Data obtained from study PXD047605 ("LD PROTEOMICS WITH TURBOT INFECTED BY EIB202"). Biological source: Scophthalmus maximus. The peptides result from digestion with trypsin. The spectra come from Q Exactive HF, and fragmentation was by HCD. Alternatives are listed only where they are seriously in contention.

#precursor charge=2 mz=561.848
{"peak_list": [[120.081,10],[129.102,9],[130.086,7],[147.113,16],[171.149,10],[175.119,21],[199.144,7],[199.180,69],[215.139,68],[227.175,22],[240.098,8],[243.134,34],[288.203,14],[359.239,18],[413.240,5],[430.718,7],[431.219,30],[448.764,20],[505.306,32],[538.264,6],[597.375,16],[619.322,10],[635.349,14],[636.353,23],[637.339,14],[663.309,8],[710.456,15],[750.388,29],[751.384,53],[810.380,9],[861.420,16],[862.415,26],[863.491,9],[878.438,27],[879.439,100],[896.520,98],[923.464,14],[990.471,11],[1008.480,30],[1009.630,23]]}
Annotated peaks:
  147.11 y1
  597.38 y5
  710.46 y6
  896.52 y8
  448.76 y8 2+
  505.31 y9 2+
  227.18 b2
  413.24 b4
  863.49 b8
  129.10 y1-H2O
  130.09 y1-NH3
  199.18 a2
Best candidate: ILGEIHTVIK, probability 0.99
Explained intensity: 33%; Bond coverage: 6 of 9; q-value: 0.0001; Precursor neutral mass: 1121.681 Da; Stretches of unproven order: G3-E4, H6-V8